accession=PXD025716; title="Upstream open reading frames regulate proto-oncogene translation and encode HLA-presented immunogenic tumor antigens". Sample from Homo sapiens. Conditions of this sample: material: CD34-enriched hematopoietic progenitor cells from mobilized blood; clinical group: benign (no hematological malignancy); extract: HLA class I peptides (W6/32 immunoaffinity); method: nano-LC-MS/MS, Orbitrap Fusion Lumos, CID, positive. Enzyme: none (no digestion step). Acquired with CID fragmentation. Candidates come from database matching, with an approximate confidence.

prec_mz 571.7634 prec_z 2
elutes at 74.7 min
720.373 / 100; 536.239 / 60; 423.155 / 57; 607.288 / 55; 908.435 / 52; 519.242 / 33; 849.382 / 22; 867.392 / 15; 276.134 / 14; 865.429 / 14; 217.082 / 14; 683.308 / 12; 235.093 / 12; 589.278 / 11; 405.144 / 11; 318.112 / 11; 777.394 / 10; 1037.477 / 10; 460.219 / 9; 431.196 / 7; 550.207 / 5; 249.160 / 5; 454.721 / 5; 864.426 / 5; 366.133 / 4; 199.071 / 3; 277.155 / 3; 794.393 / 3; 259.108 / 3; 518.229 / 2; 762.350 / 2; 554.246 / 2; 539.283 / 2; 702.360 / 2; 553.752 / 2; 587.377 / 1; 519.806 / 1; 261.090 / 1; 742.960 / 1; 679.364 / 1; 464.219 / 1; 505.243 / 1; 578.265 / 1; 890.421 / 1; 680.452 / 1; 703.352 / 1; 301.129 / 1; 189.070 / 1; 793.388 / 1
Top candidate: FQPSFLGMES
Est. probability: 0.50
Other possibilities: FQPSFIGMES (prob. 0.50)
I/L variants: identical fragment masses.
Neutral mass: 1141.512 Da
Labelled peaks, taking the likeliest candidate: 189.070 -> GM internal, 217.082 -> y2-H2O+, 235.093 -> y2+, 259.108 -> b2-NH3+, 261.090 -> ME internal, 276.134 -> b2+, 318.112 -> GME internal, 366.133 -> y3+, 405.144 -> y4-H2O+, 423.155 -> y4+, 431.196 -> LGME internal, 460.219 -> b4+, 518.229 -> y5-H2O+, 536.239 -> y5+, 589.278 -> b5-H2O+, 607.288 -> b5+, 683.308 -> y6+, 702.360 -> b6-H2O+, 703.352 -> b6-NH3+, 720.373 -> b6+, 777.394 -> b7+, 849.382 -> y8-H2O+, 867.392 -> y8+, 890.421 -> b8-H2O+, 908.435 -> b8+, 1037.477 -> b9+